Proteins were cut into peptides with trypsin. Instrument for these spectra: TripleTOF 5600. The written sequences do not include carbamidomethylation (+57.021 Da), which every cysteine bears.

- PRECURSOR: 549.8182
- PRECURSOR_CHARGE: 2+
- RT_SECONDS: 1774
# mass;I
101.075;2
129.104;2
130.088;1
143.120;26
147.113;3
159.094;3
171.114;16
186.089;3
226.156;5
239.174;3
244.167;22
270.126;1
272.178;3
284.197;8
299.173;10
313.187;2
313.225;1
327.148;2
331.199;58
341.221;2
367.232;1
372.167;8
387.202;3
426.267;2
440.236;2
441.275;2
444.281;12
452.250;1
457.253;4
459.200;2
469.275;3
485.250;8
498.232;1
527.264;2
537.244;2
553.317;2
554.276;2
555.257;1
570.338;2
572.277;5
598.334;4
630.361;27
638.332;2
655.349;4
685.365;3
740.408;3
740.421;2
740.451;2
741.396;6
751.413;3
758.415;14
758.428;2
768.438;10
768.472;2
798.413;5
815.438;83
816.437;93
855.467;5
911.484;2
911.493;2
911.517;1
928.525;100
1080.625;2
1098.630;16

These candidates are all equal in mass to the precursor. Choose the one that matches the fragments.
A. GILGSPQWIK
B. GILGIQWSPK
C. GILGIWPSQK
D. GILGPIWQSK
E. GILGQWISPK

Option E: GILGQWISPK. Matched b and y ions by option: 7 for A, 11 for B, 7 for C, 7 for D and 15 for E.

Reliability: high
Labelled peaks: 130.09 is y1-NH3+ | 143.12 is a2+ | 147.11 is y1+ | 159.09 is imm W | 171.11 is b2+ | 186.09 is internal GQ | 226.16 is y2-H2O+ | 244.17 is y2+ | 284.20 is b3+ | 299.17 is internal LGQ | 313.19 is y3-H2O+ | 313.23 is a4+ | 331.20 is y3+ | 341.22 is b4+ | 372.17 is internal GQW | 387.20 is internal WIS | 426.27 is y4-H2O+ | 444.28 is y4+ | 452.25 is b5-NH3+ | 469.28 is b5+ | 485.25 is internal LGQW | 630.36 is y5+ | 638.33 is b6-NH3+ | 655.35 is b6+ | 740.41 is y6-H2O+ | 741.40 is y6-NH3+ | 751.41 is b7-NH3+ | 758.42 is y6+ | 768.44 is b7+ | 798.41 is y7-NH3+ | 815.44 is y7+ | 855.47 is b8+ | 911.49 is y8-NH3+ | 928.53 is y8+ | 1098.63 is precursor+